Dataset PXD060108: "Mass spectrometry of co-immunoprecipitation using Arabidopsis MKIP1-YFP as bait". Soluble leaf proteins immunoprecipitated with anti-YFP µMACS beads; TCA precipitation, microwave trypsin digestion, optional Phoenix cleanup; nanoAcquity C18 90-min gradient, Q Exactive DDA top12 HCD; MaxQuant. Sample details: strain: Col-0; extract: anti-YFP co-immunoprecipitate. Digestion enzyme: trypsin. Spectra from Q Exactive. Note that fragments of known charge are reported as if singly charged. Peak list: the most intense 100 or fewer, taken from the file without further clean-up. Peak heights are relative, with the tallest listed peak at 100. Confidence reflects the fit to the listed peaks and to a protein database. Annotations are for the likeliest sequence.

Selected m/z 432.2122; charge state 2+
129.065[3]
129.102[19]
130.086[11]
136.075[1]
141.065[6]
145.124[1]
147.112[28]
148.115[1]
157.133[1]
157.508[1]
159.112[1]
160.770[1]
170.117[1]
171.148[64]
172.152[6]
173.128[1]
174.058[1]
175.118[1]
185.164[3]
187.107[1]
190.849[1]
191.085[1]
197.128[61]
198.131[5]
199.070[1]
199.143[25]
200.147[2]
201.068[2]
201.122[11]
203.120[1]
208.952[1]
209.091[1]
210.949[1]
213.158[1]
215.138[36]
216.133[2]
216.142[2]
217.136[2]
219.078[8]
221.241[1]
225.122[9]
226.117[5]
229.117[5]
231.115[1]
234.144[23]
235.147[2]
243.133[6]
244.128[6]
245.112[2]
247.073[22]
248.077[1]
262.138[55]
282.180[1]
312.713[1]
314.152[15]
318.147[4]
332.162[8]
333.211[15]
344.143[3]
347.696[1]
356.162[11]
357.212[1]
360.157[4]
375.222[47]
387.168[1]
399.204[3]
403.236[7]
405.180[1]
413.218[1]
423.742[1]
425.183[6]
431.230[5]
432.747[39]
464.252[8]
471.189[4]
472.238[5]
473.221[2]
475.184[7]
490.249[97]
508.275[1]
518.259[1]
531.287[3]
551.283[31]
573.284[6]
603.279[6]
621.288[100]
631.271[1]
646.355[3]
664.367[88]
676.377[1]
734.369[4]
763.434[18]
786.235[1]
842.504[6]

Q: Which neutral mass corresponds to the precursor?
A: The value is 862.410 Da, the product of (m/z − 1.00728) and 2.

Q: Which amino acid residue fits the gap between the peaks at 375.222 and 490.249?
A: The spacing of 115.027 matches aspartate (D), whose residue mass is 115.027.

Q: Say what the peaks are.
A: 147.112 -> y1 +K, 262.138 -> y2 +D, 375.222 -> y3 +L, 490.249 -> y4 +D, 621.288 -> y5 +M, 734.369 -> y6 +L, 243.133 -> b2 +EL, 129.102 -> y1-H2O, 130.086 -> y1-NH3, 244.128 -> y2-H2O, 245.112 -> y2-NH3, 357.212 -> y3-H2O, 472.238 -> y4-H2O, 473.221 -> y4-NH3, 603.279 -> y5-H2O, 225.122 -> b2-H2O, 356.162 -> b3-H2O, 471.189 -> b4-H2O, 215.138 -> a2, 201.122 -> int. DL-CO, 219.078 -> int. MD-CO, 229.117 -> int. DL, 247.073 -> int. MD, 344.143 -> int. DLD, 360.157 -> int. LMD, 475.184 -> int. MDLD, 148.115 -> y1 isotope, 216.142 -> a2 isotope, 248.077 -> int. MD isotope

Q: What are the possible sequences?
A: ELMDLDK
Match confidence: very strong

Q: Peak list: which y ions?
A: y1, y2, y3, y4, y5 and y6.

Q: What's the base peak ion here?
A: For m/z 621.288, the assignment is y5: the last 5 residues (MDLDK), charge 1+.

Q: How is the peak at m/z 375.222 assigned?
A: mz=375.222; ion=y3; description=the last 3 residues (LDK), charge 1+